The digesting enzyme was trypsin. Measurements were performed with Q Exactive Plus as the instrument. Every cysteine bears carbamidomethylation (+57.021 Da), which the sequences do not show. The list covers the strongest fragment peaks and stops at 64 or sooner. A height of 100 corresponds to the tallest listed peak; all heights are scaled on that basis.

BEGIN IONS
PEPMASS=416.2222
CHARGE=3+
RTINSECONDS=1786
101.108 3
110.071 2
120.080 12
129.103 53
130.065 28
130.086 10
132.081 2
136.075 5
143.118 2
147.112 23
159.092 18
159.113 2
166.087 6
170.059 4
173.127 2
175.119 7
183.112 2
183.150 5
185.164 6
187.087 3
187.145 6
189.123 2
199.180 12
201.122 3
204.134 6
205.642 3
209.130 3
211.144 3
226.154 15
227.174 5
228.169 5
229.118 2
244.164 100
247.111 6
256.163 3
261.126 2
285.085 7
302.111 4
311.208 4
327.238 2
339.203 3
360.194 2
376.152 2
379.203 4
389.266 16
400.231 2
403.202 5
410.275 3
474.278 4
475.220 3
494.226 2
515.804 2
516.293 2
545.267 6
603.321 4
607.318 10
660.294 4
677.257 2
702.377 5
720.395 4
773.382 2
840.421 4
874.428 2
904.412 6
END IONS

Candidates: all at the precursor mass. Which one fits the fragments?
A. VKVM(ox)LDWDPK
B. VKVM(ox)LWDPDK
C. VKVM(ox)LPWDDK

Choice A (VKVM(ox)LDWDPK). Matched b and y ions stand at 9 for A, 6 for B and 6 for C.

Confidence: very high
Peak annotations: 101.108: imm K | 129.103: y1-H2O+ | 130.086: y1-NH3+ | 147.112: y1+ | 159.092: imm W | 211.144: b2-NH3+ | 226.154: y2-H2O+ | 228.169: b2+ | 244.164: y2+ | 327.238: b3+ | 360.194: int VM(ox)L | 376.152: int M(ox)LD | 410.275: b4-CH4SO+ | 474.278: b4+ | 475.220: int VM(ox)LD | 545.267: y4+ | 660.294: y5+ | 702.377: b6+ | 773.382: y6+